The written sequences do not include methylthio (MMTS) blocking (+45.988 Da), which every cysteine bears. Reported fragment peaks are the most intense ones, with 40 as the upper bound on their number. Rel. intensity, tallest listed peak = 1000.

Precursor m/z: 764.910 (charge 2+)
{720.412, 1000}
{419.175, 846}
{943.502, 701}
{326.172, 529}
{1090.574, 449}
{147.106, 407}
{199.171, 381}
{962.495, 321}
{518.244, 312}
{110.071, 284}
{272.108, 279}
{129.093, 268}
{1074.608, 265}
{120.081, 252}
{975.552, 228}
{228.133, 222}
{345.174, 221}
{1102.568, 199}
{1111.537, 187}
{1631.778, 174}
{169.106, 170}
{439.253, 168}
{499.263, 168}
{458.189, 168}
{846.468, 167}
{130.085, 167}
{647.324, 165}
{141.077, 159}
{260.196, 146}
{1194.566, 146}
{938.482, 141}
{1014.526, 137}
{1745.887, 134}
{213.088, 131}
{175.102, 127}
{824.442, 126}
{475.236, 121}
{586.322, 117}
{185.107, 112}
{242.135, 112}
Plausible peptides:
- DPLLFPSFIHSQK, 0.90
Mods: none | Formula: C73H109N17O19 | Monoisotopic mass: 1527.8086 Da | Share of listed intensity explained: 31% | Bond coverage: 5 of 12 | Observed mass: 1527.805 Da
Fragment ions: H immonium 110.071 | F immonium 120.081 | y1-NH3 130.085 | b2 213.088 | b3 326.172 | y3-NH3 345.174 | b4 439.253 | y4 499.263 | b5 586.322 | y8 943.502 | y9 1090.574

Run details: The analysed material came from Acipenser baerii. Digestion enzyme: trypsin. Instrument for these spectra: Orbitrap Exploris 480.